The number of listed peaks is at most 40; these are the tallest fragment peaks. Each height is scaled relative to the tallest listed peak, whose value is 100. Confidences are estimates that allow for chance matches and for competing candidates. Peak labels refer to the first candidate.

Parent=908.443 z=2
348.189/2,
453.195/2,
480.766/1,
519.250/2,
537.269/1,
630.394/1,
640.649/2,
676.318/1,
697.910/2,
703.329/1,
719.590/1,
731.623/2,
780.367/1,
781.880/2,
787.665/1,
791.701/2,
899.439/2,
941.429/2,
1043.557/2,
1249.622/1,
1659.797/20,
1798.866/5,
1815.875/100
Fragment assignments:
- y4, 348.189
- y18++, 781.880
- y19, 1659.797
- b9, 780.367
- y6-NH3, 519.250
- y15-H2O, 1249.622
- parent-H2O++, 899.439
- parent, 1815.875
Hits:
* GVPGTHSGSGASATITSSGGK, 0.60
Neutral mass: 1814.871 Da

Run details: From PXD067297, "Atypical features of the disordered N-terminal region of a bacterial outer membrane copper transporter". This one is from Caulobacter vibrioides NA1000. Experimental condition: strain: NA1000; medium: PYE. Proteins were proteolysed with trypsin. Data acquired on timsTOF Pro.